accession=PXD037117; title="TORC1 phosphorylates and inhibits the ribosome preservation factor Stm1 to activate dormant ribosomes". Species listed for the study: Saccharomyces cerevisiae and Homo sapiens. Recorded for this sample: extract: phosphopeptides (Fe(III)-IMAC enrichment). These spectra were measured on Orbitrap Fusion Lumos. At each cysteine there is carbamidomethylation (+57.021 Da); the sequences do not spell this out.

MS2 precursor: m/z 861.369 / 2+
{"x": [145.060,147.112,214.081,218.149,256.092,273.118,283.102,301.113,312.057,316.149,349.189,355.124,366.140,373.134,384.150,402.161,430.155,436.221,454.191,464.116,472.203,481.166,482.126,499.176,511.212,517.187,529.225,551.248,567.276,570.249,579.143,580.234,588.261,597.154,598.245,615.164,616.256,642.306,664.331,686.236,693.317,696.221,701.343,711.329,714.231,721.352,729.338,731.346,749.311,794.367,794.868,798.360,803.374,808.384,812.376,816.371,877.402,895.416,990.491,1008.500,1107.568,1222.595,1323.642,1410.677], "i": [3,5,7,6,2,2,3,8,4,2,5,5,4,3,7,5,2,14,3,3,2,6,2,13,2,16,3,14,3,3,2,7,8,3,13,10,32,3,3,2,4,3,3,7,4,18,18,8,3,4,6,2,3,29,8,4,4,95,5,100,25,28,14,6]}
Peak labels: 147.112 is y1, 218.149 is y2, 349.189 is y3, 436.221 is y4, 551.248 is y5, 664.331 is y6, 721.352 is y7, 808.384 is y8, 895.416 is y9, 1008.500 is y10, 1107.568 is y11, 1222.595 is y12, 1323.642 is y13, 1410.677 is y14, 145.060 is b2, 312.057 is b3, 615.164 is b6, 714.231 is b7, 877.402 is y9-H2O, 990.491 is y10-H2O, 214.081 is b3-H3PO4, 301.113 is b4-H3PO4, 402.161 is b5-H3PO4, 482.126 is b5-H2O, 517.187 is b6-H3PO4, 597.154 is b6-H2O, 616.256 is b7-H3PO4, 696.221 is b7-H2O, 729.338 is b8-H3PO4, 816.371 is b9-H3PO4, 686.236 is a7, 812.376 is prec-H3PO4++, 316.149 is TDV internal
Possible peptides:
* SGS[Phospho]STDVLSSGIDSMAK 85%
* S[Phospho]GSSTDVLSSGIDSMAK 10%
Positional isomers that this scan does not fully resolve.
Modified residues: phosphorylation on S3
Precursor neutral mass: 1720.723 Da
Order not shown by the fragments: S1-G2